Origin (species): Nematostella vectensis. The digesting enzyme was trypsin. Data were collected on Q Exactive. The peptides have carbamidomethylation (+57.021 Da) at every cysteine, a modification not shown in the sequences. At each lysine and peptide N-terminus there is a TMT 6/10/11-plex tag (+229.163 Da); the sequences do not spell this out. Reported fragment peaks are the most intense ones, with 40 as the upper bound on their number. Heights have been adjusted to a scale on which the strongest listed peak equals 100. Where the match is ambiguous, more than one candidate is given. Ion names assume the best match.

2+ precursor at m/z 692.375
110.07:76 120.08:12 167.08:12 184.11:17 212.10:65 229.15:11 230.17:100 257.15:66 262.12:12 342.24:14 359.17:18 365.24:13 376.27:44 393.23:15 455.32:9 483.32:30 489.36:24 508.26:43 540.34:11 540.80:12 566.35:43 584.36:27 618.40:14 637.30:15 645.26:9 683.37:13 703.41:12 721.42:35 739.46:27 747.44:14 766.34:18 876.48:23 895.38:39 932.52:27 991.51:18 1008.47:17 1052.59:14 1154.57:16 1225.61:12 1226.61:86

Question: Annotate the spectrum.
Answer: cleaved tag 230.17, y1 376.27, b2 508.26, b5 895.38, y2 489.36, y5 876.48, b4 766.34, y6 991.51, b6 1008.47, b1 393.23, b3 637.30, y3 618.40, y4 747.44, parent-H2O++ 683.37, a1 365.24

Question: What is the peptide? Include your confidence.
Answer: YDEEELK [0.99]

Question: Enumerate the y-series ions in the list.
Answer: y1, y2, y3, y4, y5 and y6.